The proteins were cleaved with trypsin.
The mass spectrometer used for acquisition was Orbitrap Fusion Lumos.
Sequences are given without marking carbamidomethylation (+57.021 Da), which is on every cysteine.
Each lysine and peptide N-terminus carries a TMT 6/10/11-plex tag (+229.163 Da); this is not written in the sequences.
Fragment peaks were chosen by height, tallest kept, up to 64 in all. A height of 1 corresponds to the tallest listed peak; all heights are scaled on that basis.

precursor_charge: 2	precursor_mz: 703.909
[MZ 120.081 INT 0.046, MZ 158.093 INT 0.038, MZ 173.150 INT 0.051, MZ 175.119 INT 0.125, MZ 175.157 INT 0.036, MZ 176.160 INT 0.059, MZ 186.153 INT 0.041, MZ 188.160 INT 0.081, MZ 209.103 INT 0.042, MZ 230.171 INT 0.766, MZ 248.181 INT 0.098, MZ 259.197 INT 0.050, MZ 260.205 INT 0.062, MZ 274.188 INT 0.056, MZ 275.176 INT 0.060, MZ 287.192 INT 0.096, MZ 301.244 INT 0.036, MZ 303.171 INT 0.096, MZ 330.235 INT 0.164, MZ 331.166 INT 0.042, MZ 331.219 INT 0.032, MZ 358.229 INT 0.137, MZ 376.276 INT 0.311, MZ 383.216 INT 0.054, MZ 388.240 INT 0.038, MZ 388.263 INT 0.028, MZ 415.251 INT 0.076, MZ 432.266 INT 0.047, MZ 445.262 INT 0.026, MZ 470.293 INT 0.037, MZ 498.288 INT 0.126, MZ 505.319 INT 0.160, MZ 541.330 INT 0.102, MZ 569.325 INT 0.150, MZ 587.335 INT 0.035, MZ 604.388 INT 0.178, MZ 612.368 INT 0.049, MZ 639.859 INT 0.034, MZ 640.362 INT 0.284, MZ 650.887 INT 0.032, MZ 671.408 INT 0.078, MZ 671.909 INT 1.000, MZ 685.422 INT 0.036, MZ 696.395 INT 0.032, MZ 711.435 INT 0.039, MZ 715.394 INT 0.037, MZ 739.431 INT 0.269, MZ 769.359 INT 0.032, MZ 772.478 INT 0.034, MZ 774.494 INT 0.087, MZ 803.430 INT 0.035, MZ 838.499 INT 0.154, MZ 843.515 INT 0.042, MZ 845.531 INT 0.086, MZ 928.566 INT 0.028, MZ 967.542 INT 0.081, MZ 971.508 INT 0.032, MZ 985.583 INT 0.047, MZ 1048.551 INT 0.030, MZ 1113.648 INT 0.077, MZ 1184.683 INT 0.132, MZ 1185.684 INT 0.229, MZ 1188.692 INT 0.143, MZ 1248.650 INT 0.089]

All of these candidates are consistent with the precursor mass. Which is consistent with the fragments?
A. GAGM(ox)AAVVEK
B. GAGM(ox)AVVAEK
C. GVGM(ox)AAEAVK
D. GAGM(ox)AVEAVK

A; GAGM(ox)AAVVEK. Matching the b and y ions to the spectrum gives 9 for A, 7 for B, 2 for C and 6 for D.

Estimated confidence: almost certain
Assigned peaks: 230.171 -> intact tag, 259.197 -> a(1), 287.192 -> b(1), 330.235 -> a(2), 358.229 -> b(2), 376.276 -> y(1), 415.251 -> b(3), 498.288 -> b(4)-CH4SO, 505.319 -> y(2), 569.325 -> b(5)-CH4SO, 604.388 -> y(3), 640.362 -> b(6)-CH4SO, 671.909 -> p-CH4SO^2, 739.431 -> b(7)-CH4SO, 774.494 -> y(5), 803.430 -> b(7), 838.499 -> b(8)-CH4SO, 845.531 -> y(6), 928.566 -> y(7)-CH4SO, 967.542 -> b(9)-CH4SO, 985.583 -> y(8)-CH4SO